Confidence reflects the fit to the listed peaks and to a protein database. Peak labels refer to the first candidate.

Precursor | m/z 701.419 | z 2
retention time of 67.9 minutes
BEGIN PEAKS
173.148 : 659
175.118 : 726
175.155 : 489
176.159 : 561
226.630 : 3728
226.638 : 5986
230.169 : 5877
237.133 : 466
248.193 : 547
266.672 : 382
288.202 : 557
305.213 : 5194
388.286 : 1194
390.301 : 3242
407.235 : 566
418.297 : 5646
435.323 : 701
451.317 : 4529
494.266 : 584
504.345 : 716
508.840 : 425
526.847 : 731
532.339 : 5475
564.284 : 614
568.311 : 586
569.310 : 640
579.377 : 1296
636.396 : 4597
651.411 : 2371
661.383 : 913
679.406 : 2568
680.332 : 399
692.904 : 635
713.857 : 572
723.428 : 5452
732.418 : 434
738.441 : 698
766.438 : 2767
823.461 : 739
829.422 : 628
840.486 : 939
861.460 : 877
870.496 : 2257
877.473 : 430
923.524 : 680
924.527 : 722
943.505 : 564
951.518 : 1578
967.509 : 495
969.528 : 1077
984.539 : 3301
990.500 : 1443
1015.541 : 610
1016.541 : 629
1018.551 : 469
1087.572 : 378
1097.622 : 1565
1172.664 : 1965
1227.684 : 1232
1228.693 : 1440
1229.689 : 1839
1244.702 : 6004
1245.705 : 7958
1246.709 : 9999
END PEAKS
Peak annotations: 305.213 = cleaved tag, 390.301 = a1, 418.297 = b1, 451.317 = y1, 504.345 = a2, 532.339 = b2, 579.377 = y2, 636.396 = y3, 651.411 = a3, 679.406 = b3, 692.904 = parent-NH3(2+), 723.428 = y4, 738.441 = a4, 766.438 = b4, 823.461 = b5, 870.496 = y5, 923.524 = a6, 924.527 = a6 13C, 951.518 = b6, 967.509 = y6-NH3, 984.539 = y6
Matches:
1. (+304.21)-LNFSGQK(+304.21) | 0.99
Modified residues: a TMTpro tag on the N-terminus and a TMTpro tag on K7
Elemental formula: C51[13C]14H106N12[15N]4O17
Share of listed intensity explained: 45%
Cleavages seen: 6 of 6
From protein: WD repeat domain phosphoinositide-interacting protein 1 (Wipi1, Q8R3E3)
Neutral mass: 1400.823 Da
Residues the ladder does not order: none

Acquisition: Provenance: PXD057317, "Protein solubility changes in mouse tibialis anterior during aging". Sample organism: Mus musculus. Tissue fractions run on short SDS gels, in-gel trypsin digestion, 18-plex TMT labelling, pooled, basic pH reverse-phase HPLC fractionation, nano C18 LC-MS/MS (90 min) on Orbitrap Exploris 480, data-dependent HCD. Sample details: material: tibialis anterior muscle; fraction: 30. Digest: trypsin. The mass spectrometer used was Orbitrap Exploris 480, with HCD as the fragmentation method.